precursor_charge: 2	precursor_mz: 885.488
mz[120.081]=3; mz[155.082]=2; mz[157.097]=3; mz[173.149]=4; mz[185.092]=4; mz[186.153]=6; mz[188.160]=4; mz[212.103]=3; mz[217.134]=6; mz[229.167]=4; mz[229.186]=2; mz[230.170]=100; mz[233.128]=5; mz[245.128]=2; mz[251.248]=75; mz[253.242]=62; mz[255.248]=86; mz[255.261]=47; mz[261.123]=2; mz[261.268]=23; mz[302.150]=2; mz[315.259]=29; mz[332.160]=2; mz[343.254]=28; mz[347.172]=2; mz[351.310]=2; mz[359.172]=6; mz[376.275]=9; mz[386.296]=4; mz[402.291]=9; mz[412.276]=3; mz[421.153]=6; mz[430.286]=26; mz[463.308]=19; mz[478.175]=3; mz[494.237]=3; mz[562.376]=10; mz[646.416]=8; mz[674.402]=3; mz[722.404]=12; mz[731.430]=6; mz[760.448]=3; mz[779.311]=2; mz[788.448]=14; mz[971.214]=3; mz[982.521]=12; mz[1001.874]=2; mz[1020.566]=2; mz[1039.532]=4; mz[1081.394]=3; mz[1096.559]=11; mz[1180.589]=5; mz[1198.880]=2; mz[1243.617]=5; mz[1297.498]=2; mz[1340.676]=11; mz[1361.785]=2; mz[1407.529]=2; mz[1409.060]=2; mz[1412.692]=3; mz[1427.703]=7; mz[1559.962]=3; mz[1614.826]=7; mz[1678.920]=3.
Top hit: [TMT6plex]-ISPFGGPYC[Carbamidomethyl]VSK[TMT6plex]
Posterior probability: 0.99
Mods: a TMT 6/10/11-plex tag on the N-terminus, carbamidomethylation on C9 and a TMT 6/10/11-plex tag on K12
Formula: C76[13C]8H130N16[15N]2O21S
Theoretical neutral mass: 1768.9588 Da
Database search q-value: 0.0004
Organism: Cyprinodon variegatus
Neutral mass: 1768.961 Da
Peak identities: y1 376.275; y2 463.308; y3 562.376; y4 722.404; y6 982.521; y7 1039.532; y8 1096.559; y9 1243.617; y10 1340.676; y11 1427.703; b1 343.254; b2 430.286; b4 674.402; b5 731.430; b6 788.448; b2-18 412.276; a1 315.259; a2 402.291; a6 760.448; internal GGP 212.103; internal PFG 302.150; internal SPF 332.160; internal PFGG 359.172; internal PYC[Carbamidomethyl] 421.153; internal GPYC[Carbamidomethyl] 478.175; imm F 120.081; tag ion 230.170

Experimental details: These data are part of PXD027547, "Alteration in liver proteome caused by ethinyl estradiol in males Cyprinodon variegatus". Species of origin: Cyprinodon variegatus. Experimental condition: run type: fraction series; material: liver; sex: male; TMT mix: 5 ethinyl estradiol 100 ng/L pools and 5 solvent control (DMSO) pools; time: 7 days exposure. The peptides come from proteins digested with trypsin. Analysis was carried out on LTQ Orbitrap Elite.